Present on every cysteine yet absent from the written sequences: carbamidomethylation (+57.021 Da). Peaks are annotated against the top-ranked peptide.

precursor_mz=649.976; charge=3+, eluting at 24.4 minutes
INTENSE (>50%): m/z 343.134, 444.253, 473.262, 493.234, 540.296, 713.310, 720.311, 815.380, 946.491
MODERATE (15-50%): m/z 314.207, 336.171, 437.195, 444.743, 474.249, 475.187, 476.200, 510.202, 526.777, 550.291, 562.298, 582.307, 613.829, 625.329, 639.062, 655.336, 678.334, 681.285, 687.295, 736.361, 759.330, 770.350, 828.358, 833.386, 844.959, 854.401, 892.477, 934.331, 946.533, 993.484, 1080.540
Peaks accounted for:
  720.311 y6+
  833.386 y7+ +L
  946.491 y8+ +I
  687.295 b7+
  815.380 y7-H2O+
  854.401 b9-NH3+
Best hit: AVENGSEALMILDDQTNK
Confidence: 0.60
Not ruled out: none in contention

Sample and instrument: Species of origin: Homo sapiens. The proteins had been digested by trypsin. The measurements were made on Bruker Daltonics timsTOF series.